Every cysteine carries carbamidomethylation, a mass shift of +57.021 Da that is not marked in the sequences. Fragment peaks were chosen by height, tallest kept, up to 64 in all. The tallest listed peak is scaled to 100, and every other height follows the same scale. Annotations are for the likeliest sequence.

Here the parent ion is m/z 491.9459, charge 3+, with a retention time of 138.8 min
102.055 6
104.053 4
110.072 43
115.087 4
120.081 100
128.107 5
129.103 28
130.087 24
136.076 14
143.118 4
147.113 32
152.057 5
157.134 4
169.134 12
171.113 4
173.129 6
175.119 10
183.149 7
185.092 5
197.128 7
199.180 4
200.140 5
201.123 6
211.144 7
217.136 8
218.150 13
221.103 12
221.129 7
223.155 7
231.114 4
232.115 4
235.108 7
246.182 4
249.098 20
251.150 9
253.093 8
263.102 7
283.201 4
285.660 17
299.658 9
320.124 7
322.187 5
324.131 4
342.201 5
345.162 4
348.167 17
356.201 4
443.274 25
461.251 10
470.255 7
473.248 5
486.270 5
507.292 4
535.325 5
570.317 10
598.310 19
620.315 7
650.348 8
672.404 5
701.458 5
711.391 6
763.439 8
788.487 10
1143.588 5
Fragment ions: 147.113 y1, 218.150 y2, 535.325 y5, 650.348 y6, 763.439 y7, 507.292 y9^2, 249.098 b2, 348.167 b3, 461.251 b4, 598.310 b5, 299.658 b5^2, 711.391 b6, 356.201 b6^2, 470.255 b8^2, 1143.588 b10, 129.103 y1-H2O, 130.087 y1-NH3, 200.140 y2-H2O, 201.123 y2-NH3, 221.103 a2, 570.317 a5, 486.270 precursor-NH3^3, 143.118 internal GL-CO, 171.113 internal GL, 223.155 internal LH-CO, 235.108 internal DF-CO, 251.150 internal LH, 263.102 internal DF, 320.124 internal DFG, 342.201 internal IID, 110.072 Imm-H, 120.081 Imm-F
Best hit: [-17.0265]-QHVLHIIDFGLAK
Conf.: 99%
Molecular formula: C70H108N18O17
Error: +1.3 ppm
Share of listed intensity explained: 67%
Bonds covered: 10 of 12
Neutral mass: 1472.816 Da
Stretches of unproven order: Q1-H2, F9-G10

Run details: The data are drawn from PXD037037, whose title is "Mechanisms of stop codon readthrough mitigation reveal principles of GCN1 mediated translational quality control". Species in the dataset: Caenorhabditis elegans and Homo sapiens. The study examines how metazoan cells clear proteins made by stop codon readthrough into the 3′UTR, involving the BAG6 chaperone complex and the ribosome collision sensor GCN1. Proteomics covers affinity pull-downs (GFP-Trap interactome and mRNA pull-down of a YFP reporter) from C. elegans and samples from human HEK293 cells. The proteins had been digested by trypsin. Measured on Q Exactive HF (HCD).